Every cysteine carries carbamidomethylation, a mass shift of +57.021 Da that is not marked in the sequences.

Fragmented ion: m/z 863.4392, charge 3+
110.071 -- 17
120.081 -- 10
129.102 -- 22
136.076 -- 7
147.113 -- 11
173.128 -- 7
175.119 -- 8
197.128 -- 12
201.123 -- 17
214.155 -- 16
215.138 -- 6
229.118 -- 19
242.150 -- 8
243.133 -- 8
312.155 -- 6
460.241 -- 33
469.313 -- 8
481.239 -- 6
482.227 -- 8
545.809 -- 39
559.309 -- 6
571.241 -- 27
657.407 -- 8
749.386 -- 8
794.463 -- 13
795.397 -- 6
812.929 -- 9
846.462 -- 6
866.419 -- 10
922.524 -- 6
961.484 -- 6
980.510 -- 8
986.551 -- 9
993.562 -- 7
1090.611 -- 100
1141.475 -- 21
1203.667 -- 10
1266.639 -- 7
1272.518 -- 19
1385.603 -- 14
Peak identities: y1 175.12; y5 657.41; y6 794.46; y7 922.52; y8 993.56; y9 1090.61; y9++ 545.81; b2 243.13; b8 866.42; b10 1141.48; b10++ 571.24; b11 1272.52; b12 1385.60; a2 215.14; internal QL-CO 214.16; internal QL 242.15; imm(H) 110.07
Top candidate: IEAAHCLACDMLIPAQHQLLQR - 90%
Molecular formula: C110H182N34O32S3; Precursor error: +5.3 ppm; Bond coverage: 11 of 21; Protein match: A-kinase anchor protein 8 (Akap8, Q9DBR0); Location: 473-494; Neutral mass: 2587.296 Da

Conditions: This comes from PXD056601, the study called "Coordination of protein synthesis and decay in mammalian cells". Source species: Mus musculus. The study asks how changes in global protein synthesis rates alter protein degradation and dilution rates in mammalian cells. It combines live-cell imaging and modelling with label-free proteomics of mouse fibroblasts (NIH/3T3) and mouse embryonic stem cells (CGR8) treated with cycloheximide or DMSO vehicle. Cleavage enzyme: trypsin. Fragment spectra were generated by HCD and measured on Orbitrap Exploris 480.